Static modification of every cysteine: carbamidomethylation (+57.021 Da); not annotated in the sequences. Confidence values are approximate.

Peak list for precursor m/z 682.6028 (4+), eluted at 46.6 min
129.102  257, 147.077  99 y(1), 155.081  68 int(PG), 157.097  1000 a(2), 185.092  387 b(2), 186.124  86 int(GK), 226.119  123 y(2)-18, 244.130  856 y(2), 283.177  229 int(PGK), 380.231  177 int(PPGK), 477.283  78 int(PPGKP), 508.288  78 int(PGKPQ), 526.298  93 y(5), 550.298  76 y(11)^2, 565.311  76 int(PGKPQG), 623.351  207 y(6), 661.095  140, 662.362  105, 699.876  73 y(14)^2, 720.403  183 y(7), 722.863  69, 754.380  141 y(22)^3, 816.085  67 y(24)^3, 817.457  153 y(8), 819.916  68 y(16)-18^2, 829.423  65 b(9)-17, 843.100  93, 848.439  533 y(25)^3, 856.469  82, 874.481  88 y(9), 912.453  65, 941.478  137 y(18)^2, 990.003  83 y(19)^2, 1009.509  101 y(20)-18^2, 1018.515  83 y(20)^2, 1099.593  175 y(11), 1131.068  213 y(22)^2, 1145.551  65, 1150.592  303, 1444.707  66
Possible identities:
1) SPPGKPQGPPQQ[Deamidated]EGNKPQGPPPPGKPQ: uncertain, 45%
2) SPPGKPQGPPQ[Deamidated]QEGNKPQGPPPPGKPQ: uncertain, 45%
3) SPPGKPQGPPQQEGN[Deamidated]KPQGPPPPGKPQ: outside chance, 5%
Localization is not certain.
Protein match: Basic salivary proline-rich protein 4 (PRB4, P10163)
Location: 241-267
Species: Homo sapiens
Neutral mass: 2726.382 Da

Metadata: Source organism: Homo sapiens. The sample: material: stimulated saliva; extract: LysC and trypsin digest; method: nano-LC C18 reversed phase, Q Exactive HF, top12 DDA HCD. The spectra were recorded with HCD fragmentation.